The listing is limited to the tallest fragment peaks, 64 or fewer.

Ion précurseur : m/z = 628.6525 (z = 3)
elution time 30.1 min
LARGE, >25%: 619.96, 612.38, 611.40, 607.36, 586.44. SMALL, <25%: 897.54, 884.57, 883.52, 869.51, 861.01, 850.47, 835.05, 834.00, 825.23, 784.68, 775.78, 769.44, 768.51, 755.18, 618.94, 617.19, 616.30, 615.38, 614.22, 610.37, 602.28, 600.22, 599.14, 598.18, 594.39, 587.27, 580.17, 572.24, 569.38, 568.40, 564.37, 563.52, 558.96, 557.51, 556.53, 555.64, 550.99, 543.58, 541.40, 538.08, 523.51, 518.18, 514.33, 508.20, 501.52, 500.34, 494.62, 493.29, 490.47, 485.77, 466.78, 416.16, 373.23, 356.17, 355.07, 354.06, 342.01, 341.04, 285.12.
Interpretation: QRETTAYHESGHAVVAK 99%
Monoisotopic mass: 1882.9286 Da
Precursor mass error: +3.8 ppm
Intensity explained: 33%
Cleavages seen: 9 of 16
Source protein: ATP-dependent zinc metalloprotease FtsH (ftsH, A0A1E7YRT0)
Protein's organism: Acidithiobacillus caldus
Order taken from the database: E3-Y7, G11-A13, A16-K17
Assignments:
586.44,y16 3+
607.36,y6-NH3
784.68,b14 2+
558.96,b9 2+
518.18,y10 2+
494.62,b8 2+
285.12,b2
490.47,b13 3+
523.51,b14 3+
599.14,y11 2+ or b5-NH3
834.00,b15 2+
850.47,b7
768.51,y8
897.54,y9
602.28,b10 2+
416.16,y4
769.44,y8 iso1

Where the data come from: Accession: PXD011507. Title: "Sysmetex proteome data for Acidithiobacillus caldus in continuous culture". The origin of the sample is Acidithiobacillus caldus. Sample conditions: strain: DSM 8584; genome: GCF_000175575.2; setting: axenic continuous culture, 38 °C; medium: Mackintosh basal salt medium with 5 mM potassium tetrathionate, pH 2.0. The digestion used trypsin. MS instrument: LTQ Orbitrap Elite | fragmentation: CID. Fragment masses are of low resolution, good to about 0.5 m/z.